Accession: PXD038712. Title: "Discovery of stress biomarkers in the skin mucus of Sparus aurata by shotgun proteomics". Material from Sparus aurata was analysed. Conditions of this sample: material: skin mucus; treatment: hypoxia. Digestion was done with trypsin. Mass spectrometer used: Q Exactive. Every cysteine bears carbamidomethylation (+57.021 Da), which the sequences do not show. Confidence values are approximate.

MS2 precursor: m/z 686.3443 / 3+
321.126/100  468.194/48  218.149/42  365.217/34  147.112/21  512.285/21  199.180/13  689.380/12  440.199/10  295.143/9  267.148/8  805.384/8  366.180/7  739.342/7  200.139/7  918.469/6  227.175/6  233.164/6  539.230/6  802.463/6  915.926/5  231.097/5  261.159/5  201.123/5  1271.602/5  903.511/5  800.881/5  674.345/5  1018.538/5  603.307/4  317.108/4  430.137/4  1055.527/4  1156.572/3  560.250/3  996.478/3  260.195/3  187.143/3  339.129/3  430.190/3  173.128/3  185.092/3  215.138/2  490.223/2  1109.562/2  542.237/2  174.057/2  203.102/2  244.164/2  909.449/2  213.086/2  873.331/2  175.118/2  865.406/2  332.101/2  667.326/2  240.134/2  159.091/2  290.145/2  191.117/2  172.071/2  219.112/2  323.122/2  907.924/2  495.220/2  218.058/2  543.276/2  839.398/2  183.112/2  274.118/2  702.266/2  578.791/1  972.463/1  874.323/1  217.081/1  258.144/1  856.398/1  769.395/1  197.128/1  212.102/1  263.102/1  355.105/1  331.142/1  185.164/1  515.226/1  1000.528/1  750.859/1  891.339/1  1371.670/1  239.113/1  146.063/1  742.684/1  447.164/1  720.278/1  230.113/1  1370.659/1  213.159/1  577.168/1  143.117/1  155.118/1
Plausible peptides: {"ILTETEVDTHLMALAERD": "fairly high"}
Modified residues: none | Formula: C87H145N23O32S | Calculated mass: 2056.0147 Da | Error: -1.7 ppm | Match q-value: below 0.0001 | From protein: Proteasome subunit alpha type (LOC115573545, A0A671VIW7) | Position in protein: 237-254 | Species: Sparus aurata | Precursor neutral mass: 2056.011 Da | Order taken from the database: T5-E6, A15-E16, R17-D18
Fragment annotation: 199.180 = a2, 227.175 = b2, 290.145 = y2, 490.223 = y4, 578.791 = y10^2+, 603.307 = y5, 674.345 = y6, 800.881 = y14^2+, 805.384 = y7, 856.398 = y15-H2O^2+, 865.406 = y15^2+, 915.926 = y16^2+, 918.469 = y8, 972.463 = y17^2+, 1055.527 = y9, 1156.572 = y10, 1271.602 = y11, 1370.659 = y12, 1371.670 = y12 isotope